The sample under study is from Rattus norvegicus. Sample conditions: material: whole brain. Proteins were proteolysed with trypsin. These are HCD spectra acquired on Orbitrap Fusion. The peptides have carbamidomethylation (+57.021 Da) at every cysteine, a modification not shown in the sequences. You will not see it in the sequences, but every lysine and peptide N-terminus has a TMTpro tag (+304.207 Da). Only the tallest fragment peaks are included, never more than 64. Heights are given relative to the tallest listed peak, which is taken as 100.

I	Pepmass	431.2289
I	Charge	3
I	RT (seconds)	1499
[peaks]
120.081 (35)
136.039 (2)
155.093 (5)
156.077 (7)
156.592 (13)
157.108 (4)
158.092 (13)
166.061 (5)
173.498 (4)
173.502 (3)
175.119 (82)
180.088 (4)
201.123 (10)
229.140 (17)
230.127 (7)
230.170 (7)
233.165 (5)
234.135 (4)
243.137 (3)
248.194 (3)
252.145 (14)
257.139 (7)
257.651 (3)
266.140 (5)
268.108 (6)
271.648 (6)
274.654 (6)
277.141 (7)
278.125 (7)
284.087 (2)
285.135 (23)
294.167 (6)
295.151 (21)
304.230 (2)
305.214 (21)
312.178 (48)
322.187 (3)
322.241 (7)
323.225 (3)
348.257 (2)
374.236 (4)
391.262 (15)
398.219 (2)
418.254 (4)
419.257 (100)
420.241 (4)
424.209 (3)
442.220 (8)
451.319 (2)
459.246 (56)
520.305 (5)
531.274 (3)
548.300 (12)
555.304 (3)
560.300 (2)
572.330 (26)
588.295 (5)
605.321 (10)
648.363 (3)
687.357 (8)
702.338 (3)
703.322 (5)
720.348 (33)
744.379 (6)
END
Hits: {"NEGDLFHR": "99%"}
Modified residues: only the fixed ones
Elemental formula: C50[13C]7H87N15[15N]2O17
Precursor mass error: +0.6 ppm
Explained intensity: 77%
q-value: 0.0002
From protein: Dedicator of cytokinesis protein 4 (Dock4, A0A8I5ZNR8)
Location: 107-114
Protein's organism: Rattus norvegicus
Neutral mass: 1290.665 Da
Peak annotations: y1 (175.119) | y2 (312.178) | y2(2+) (156.592) | y3 (459.246) | y3(2+) (230.127) | y4 (572.330) | y5 (687.357) | y6 (744.379) | b1 (419.257) | b2 (548.300) | b3 (605.321) | b4 (720.348) | y1-18 (157.108) | y1-17 (158.092) | y2-18 (294.167) | y2-17 (295.151) | y3-17 (442.220) | y4-17 (555.304) | b2-17 (531.274) | b3-17 (588.295) | b4-18 (702.338) | b4-17 (703.322) | a1 (391.262) | a2 (520.305) | int(FH-28) (257.139) | int(FH) (285.135) | int(LFH) (398.219) | F immonium (120.081) | cleaved tag (305.214)